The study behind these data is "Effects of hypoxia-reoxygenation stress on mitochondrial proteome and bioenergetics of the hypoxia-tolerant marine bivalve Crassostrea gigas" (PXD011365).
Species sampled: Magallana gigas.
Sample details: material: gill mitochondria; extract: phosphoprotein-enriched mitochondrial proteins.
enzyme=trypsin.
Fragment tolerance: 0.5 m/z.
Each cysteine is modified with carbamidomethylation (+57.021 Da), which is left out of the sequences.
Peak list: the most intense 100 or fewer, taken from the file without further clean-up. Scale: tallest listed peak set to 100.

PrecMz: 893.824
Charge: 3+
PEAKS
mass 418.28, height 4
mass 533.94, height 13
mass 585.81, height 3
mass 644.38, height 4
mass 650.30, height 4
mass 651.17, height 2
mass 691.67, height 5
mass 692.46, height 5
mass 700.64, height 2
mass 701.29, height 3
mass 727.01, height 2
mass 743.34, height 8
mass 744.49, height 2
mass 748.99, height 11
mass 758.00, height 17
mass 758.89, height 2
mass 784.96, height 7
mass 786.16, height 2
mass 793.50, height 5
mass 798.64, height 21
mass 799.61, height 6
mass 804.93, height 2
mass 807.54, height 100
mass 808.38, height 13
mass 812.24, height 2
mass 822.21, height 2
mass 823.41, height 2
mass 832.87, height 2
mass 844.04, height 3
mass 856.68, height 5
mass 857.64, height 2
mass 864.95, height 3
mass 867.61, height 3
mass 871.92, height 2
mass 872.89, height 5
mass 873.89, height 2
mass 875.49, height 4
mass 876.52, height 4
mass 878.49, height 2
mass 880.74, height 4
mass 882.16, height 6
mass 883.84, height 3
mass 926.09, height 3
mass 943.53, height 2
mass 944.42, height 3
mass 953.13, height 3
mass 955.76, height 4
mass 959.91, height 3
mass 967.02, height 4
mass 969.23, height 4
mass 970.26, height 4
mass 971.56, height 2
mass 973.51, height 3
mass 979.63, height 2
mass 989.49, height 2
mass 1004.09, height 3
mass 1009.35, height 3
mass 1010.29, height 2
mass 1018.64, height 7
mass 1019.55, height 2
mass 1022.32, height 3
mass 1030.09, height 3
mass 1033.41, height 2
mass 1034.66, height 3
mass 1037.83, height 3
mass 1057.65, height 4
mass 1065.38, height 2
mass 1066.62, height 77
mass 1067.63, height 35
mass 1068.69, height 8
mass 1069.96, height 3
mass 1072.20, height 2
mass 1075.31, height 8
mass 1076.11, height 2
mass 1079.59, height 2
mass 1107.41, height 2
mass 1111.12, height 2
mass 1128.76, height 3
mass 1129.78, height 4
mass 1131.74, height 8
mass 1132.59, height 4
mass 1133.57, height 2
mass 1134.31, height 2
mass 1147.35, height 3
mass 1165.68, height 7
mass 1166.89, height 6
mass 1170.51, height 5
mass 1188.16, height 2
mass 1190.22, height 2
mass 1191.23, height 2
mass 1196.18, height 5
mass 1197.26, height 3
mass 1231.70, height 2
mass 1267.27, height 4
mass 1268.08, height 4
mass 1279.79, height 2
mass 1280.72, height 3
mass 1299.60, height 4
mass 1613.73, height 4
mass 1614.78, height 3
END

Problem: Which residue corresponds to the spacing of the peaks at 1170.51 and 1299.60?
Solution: The two peaks differ by 129.09; this matches glutamate (E), residue mass 129.04.

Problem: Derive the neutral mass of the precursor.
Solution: 2678.450 Da, obtained as 3 × (m/z − 1.00728).

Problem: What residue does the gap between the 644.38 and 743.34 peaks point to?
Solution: The gap is 98.96, which matches valine (V), residue mass 99.07.

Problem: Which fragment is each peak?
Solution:
| m/z | ion |
|---|---|
| 644.38 | y6 |
| 743.34 | y7 +V |
| 1066.62 | y10 +PLL |
| 533.94 | y10^2 |
| 1165.68 | y11 +V |
| 1279.79 | y12 +N |
| 1030.09 | y19^2 |
| 1079.59 | y20^2 +V |
| 823.41 | b8 |
| 1170.51 | b11 +SFL |
| 1299.60 | b12 +E |
| 650.30 | b12^2 |
| 758.00 | b14^2 +TN |
| 1613.73 | b15 +V |
| 807.54 | b15^2 |
| 1131.74 | b21^2 |
| 748.99 | b14-H2O^2 |
| 744.49 | y7 iso1 |
| 1067.63 | y10 iso1 |
| 1614.78 | b15 iso1 |

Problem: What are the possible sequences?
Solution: AVVDHVSDSFLETNVPLLVLIEAAK
ID confidence: very high

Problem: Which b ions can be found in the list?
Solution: b8, b11, b12, b14, b15 and b21.